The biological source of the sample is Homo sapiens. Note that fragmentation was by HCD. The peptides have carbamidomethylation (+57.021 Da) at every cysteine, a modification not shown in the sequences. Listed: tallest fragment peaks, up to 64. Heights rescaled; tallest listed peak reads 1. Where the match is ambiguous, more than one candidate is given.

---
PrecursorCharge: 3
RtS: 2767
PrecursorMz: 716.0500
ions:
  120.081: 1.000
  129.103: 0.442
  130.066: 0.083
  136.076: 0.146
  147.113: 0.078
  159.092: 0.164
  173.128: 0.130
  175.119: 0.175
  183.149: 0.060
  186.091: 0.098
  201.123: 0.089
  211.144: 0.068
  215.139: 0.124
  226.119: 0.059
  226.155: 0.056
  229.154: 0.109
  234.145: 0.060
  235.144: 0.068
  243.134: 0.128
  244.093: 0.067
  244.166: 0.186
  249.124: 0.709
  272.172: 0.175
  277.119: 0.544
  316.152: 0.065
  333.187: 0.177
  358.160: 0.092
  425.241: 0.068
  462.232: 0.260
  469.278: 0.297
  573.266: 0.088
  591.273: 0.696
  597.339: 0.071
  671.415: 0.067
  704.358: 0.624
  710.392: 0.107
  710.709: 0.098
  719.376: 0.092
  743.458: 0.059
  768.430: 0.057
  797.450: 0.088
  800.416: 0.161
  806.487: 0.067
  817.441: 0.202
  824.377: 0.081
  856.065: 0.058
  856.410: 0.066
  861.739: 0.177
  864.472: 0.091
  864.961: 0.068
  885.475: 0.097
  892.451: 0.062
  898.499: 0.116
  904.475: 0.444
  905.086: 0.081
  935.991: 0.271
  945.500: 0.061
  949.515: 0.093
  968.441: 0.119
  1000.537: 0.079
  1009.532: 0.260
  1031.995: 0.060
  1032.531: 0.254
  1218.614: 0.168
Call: KFTGLPRQWQSLIEESAR
Assignment confidence: confident
Alternatives: nothing close
Modified residues: none; Molecular formula: C96H152N28O28; Calculated mass: 2145.1331 Da; Precursor mass error: -2.3 ppm; Intensity explained: 58%; Backbone bonds with an ion: 13 of 17; From protein: Serine/threonine-protein kinase PAK 4 (PAK4, O96013); Position in protein: 31-48; Organism: Homo sapiens; Order not shown by the fragments: G4-L5, P6-Q8, S16-A17
Peak identities: 120.08 -> F immonium | 159.09 -> W immonium | 173.13 -> internal SL-CO | 175.12 -> y1 | 183.15 -> internal LP-CO | 201.12 -> internal SL | 211.14 -> internal LP | 215.14 -> internal IE-CO | 243.13 -> internal IE | 249.12 -> internal FT | 333.19 -> y3 | 462.23 -> y4 | 573.27 -> y5-H2O | 591.27 -> y5 | 704.36 -> y6 | 800.42 -> y13(2+) | 817.44 -> y7 | 885.48 -> y15(2+) | 904.48 -> y8 | 935.99 -> y16(2+) | 1009.53 -> y17(2+) | 1032.53 -> y9 | 1218.61 -> y10